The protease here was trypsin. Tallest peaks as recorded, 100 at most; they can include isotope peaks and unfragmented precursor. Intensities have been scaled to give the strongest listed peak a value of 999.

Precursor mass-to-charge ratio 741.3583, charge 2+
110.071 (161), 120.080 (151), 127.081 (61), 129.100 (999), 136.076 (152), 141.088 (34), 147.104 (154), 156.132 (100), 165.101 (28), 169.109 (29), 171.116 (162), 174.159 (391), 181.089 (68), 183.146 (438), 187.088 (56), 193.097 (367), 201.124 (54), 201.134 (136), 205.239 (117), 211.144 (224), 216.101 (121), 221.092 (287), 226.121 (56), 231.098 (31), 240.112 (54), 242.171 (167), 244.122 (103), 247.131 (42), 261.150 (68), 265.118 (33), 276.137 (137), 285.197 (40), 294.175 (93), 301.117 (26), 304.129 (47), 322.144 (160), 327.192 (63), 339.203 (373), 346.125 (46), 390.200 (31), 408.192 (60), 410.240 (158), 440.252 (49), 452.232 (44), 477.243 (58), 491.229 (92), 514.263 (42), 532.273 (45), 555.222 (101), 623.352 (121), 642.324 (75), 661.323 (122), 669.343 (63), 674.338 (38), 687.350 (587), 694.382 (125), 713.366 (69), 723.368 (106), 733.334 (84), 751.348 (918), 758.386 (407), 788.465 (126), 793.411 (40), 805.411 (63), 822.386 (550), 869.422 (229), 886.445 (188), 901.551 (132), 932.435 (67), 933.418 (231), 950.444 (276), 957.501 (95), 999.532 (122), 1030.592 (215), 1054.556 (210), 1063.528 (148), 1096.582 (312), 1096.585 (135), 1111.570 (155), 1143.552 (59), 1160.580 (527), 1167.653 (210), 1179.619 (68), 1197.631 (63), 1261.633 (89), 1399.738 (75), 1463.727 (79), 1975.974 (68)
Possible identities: {"GYTPLQAPVM(+15.99)M(+15.99)NK": "99%"}
Modified residues: oxidation on M10 and oxidation on M11
Monoisotopic mass: 1480.7054 Da
Intensity explained: 46%
Precursor neutral mass: 1480.702 Da
Residues whose order the peaks leave open: G1-Y2, P8-V9, M11-K13
Peak assignments:
136.076,immonium Y
193.097,a2
221.092,b2
304.129,b3-18
339.203,internal PLQ
408.192,y3
410.240,internal PLQA
440.252,internal TPLQ
491.229,y4-64
514.263,b5-18
532.273,b5
555.222,y4
642.324,b6-18
687.350,y6-64
713.366,b7-18
751.348,y6
758.386,y7-64
822.386,y7
886.445,y8-64
933.418,y8-17
950.444,y8
999.532,y9-64
1063.528,y9
1096.582,y10-64
1143.552,y10-17
1160.580,y10
1197.631,y11-64
1261.633,y11